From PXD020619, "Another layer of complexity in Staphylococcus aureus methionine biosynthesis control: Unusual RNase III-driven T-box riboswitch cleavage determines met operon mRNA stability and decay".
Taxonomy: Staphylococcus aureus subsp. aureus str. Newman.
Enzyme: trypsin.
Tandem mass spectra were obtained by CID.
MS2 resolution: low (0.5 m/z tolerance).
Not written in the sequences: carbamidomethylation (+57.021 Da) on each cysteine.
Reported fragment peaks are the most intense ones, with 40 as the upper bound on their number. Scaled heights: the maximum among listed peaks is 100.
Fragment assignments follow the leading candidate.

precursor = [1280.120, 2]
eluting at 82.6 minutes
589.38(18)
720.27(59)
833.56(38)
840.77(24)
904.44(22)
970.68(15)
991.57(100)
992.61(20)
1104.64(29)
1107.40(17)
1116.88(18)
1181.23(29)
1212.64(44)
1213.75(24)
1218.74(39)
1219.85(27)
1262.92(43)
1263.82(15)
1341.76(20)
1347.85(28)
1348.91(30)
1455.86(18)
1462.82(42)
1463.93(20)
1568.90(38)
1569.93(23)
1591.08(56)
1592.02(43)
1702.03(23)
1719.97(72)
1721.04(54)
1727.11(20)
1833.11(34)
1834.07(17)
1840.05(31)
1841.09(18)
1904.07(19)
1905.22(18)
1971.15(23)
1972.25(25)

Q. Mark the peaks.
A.
mz,ion
589.38,y_5
720.27,y_6 +M
833.56,y_7 +L
904.44,y_8 +A
991.57,y_9 +S
1104.64,y_10 +I
1218.74,y_11 +N
1347.85,y_12 +E
1462.82,y_13 +D
1591.08,y_14 +K
1719.97,y_15 +E
1833.11,y_16 +I
1904.07,y_17 +A
840.77,b_8
1212.64,b_11 +EKD
1341.76,b_12 +E
1455.86,b_13 +N
1568.90,b_14 +I
1727.11,b_16 +SA
1840.05,b_17 +L
1971.15,b_18 +M
1702.03,y_15-H2O
1107.40,y_20-H2O 2+
992.61,y_9 iso1
1213.75,b_11 iso1
1219.85,y_11 iso1
1348.91,y_12 iso1
1463.93,y_13 iso1
1569.93,b_14 iso1
1592.02,y_14 iso1
1721.04,y_15 iso1
1834.07,y_16 iso1
1841.09,b_17 iso1
1905.22,y_17 iso1
1972.25,b_18 iso1

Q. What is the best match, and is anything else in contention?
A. AQEQAQAIEKDENISALMNAEQK
Confidence: secure, 99%
Lower-ranked matches: none

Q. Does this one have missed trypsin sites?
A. 1, after K10.

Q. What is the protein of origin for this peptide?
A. UPF0342 protein NWMN_1737 (NWMN_1737, A6QI27), residues 70 to 92.